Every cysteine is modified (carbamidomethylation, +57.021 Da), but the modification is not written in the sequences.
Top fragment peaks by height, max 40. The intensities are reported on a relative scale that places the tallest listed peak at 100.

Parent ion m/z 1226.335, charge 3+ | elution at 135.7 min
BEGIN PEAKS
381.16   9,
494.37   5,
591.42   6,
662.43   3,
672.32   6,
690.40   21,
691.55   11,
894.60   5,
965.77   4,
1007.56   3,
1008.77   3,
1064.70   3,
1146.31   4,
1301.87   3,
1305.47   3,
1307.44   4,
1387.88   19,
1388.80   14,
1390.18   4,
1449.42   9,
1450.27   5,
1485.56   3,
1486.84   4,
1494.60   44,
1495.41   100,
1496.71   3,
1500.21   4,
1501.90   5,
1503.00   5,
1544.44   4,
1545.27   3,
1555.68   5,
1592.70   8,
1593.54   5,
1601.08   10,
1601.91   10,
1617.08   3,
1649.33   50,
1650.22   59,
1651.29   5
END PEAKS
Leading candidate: DASAVFVPPPLAAGAIEEAIAAEVPLIVAITEGIPQH
Match confidence: 90%
Not ruled out: none close
Molecular formula: C169H270N40O51 | Monoisotopic mass: 3675.9764 Da | Share of listed intensity explained: 46% | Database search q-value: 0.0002 | Source protein: Succinate--CoA ligase [ADP-forming] subunit alpha, mitochondrial (SPAC16E8.17c, O13750) | Location: 99-135 | Organism: Schizosaccharomyces pombe | Stretches of unproven order: D1-F6, P8-E23, P25-I27, I30-G33, P35-H37
Peak identities:
BEGIN PEAKS
381.16   9 "y3",
494.37   5 "y4",
591.42   6 "b6",
662.43   3 "unassigned",
672.32   6 "b7-H2O",
690.40   21 "b7",
691.55   11 "b7 13C",
894.60   5 "y8",
965.77   4 "y9",
1007.56   3 "unassigned",
1008.77   3 "unassigned",
1064.70   3 "y10",
1146.31   4 "unassigned",
1301.87   3 "unassigned",
1305.47   3 "unassigned",
1307.44   4 "b27^2",
1387.88   19 "y13",
1388.80   14 "y13 13C",
1390.18   4 "unassigned",
1449.42   9 "unassigned",
1450.27   5 "unassigned",
1485.56   3 "y30-H2O^2",
1486.84   4 "y14",
1494.60   44 "y30^2",
1495.41   100 "unassigned",
1496.71   3 "unassigned",
1500.21   4 "unassigned",
1501.90   5 "unassigned",
1503.00   5 "unassigned",
1544.44   4 "unassigned",
1545.27   3 "unassigned",
1555.68   5 "unassigned",
1592.70   8 "b33^2",
1593.54   5 "unassigned",
1601.08   10 "unassigned",
1601.91   10 "unassigned",
1617.08   3 "unassigned",
1649.33   50 "b34^2",
1650.22   59 "unassigned",
1651.29   5 "unassigned"
END PEAKS

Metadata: Species of origin: Schizosaccharomyces pombe OY26. Recorded for this sample: strain: oy26; material: whole cell lysate; extract: in-gel digest with AspN. The digestion used Asp-N. The fragmentation method was CID, and the measurements were made on LTQ Orbitrap Elite. Fragment tolerance: 0.5 m/z.